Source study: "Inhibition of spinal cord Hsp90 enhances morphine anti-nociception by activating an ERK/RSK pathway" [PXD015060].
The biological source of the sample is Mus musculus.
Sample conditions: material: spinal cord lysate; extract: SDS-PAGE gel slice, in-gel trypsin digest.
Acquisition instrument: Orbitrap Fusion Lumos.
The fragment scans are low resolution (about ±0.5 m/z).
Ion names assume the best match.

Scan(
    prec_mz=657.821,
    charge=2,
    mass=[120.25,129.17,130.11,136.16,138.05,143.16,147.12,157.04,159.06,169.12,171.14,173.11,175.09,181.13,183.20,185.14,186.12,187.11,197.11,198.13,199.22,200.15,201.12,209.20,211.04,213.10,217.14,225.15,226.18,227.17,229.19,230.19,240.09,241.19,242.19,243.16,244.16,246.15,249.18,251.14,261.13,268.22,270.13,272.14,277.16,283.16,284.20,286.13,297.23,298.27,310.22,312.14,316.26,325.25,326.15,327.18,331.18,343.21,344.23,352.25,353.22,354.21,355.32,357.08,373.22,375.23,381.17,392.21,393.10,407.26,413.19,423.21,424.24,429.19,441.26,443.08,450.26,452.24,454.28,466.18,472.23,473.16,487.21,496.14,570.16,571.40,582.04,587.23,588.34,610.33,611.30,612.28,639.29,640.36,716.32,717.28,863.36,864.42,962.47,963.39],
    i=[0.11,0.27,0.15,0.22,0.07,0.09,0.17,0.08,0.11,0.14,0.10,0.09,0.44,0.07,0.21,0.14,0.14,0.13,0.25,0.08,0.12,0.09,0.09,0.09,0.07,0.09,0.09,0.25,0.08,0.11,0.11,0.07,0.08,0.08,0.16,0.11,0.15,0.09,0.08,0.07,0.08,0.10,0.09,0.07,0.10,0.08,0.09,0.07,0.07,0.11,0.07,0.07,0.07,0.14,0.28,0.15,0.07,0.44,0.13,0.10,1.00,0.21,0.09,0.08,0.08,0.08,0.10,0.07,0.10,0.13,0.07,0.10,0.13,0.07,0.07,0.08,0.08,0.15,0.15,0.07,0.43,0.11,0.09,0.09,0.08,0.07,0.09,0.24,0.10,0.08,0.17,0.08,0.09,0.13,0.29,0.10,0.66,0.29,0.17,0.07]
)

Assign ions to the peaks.
175.09 (y1), 246.15 (y2), 343.21 (y3), 472.23 (y4), 587.23 (y5), 716.32 (y6), 863.36 (y7), 962.47 (y8), 225.15 (b2), 353.22 (b3), 452.24 (b4), 157.04 (y1-H2O), 326.15 (y3-NH3), 454.28 (y4-H2O), 570.16 (y5-NH3), 197.11 (a2), 424.24 (a4), 325.25 (a3 or y3-H2O), 354.21 (b3 iso1), 473.16 (y4 iso1), 588.34 (y5 iso1), 717.28 (y6 iso1), 864.42 (y7 iso1), 963.39 (y8 iso1)

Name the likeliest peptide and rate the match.
[Ammonia-loss]-QIQVFEDEPAR
P(correct): 0.99
Competing matches: none

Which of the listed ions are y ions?
y1, y2, y3, y4, y5, y6, y7 and y8.

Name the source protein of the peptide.
Interleukin-1 receptor accessory protein (Il1rap, Q61730), residues 34 to 44.